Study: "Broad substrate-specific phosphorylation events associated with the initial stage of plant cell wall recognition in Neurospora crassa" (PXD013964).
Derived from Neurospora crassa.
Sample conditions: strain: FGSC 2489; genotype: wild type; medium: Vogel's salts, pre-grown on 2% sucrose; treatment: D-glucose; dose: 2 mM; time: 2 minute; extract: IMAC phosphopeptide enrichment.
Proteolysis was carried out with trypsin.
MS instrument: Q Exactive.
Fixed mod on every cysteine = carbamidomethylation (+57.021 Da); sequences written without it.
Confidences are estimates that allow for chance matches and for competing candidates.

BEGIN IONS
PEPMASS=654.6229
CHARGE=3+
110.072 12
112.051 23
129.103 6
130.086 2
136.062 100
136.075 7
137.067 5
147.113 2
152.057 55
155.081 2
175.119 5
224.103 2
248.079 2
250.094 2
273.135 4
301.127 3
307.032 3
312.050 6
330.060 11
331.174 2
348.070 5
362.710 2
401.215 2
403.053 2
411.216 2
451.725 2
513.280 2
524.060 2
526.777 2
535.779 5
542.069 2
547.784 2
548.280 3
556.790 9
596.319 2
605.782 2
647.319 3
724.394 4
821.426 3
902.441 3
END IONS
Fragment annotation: y1 +K (147.11), y6 (647.32), y9 +PGT (902.44), y9^2+ (451.73), b4 (513.28), y1-18 (129.10), y1-17 (130.09), b5-98 (596.32), b6-98^2+ (362.71)
Proposed sequence: LRQDT[Phospho]KS[Phospho]APGTPQGSMK, probability 0.85
Modifications: phosphorylation on T5 and phosphorylation on S7
Molecular formula: C74H130N24O32P2S
Precursor mass error: -0.5 ppm
Cleavages seen: 4 of 16
From protein: Protein BNI4 (NCU00064, Q7RX86)
Protein positions: 719-735
Species: Neurospora crassa
Observed mass: 1960.847 Da
Residues the ladder does not order: L1-D4, T5-A8, P9-T11, P12-M16